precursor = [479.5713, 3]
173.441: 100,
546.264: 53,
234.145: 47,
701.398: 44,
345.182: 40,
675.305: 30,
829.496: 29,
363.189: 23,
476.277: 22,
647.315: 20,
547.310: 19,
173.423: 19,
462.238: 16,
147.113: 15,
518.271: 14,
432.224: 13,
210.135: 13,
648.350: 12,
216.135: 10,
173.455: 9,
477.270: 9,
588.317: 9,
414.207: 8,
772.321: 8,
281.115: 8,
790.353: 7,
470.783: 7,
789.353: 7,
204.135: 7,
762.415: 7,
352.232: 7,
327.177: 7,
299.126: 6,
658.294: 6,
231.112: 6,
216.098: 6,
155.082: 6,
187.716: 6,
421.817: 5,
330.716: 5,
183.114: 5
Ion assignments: 147.113 is y1, 216.098 is internal NT, 216.135 is y2-18, 234.145 is y2, 327.177 is b3-18, 345.182 is b3, 363.189 is y3, 414.207 is b4-18, 432.224 is b4, 476.277 is y4, 518.271 is a5, 546.264 is b5, 547.310 is y5, 647.315 is a6, 648.350 is y6, 675.305 is b6, 772.321 is b7-17, 789.353 is b7, 790.353 is b7 isotope
Peptide call: RTSSNENTAIESK (prob. 99%)
Formula: C56H97N19O25; Calculated monoisotopic mass: 1435.6903 Da; Intensity explained: 52%; Cleavages seen: 10 of 12; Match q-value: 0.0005; From protein: Protein translocase subunit SecA 2 (secA2, Q183M9); Protein positions: 566-578; Taxon: Clostridioides difficile; Precursor neutral mass: 1435.692 Da; Stretches of unproven order: R1-S3

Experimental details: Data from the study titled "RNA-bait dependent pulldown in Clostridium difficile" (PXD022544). The specimen is from Clostridioides difficile 630. Conditions of this sample: strain: 630; material: cell lysate; extract: RNA-bait pull-down eluate (streptavidin beads). Proteolysis: trypsin. Measured on Orbitrap Fusion (HCD).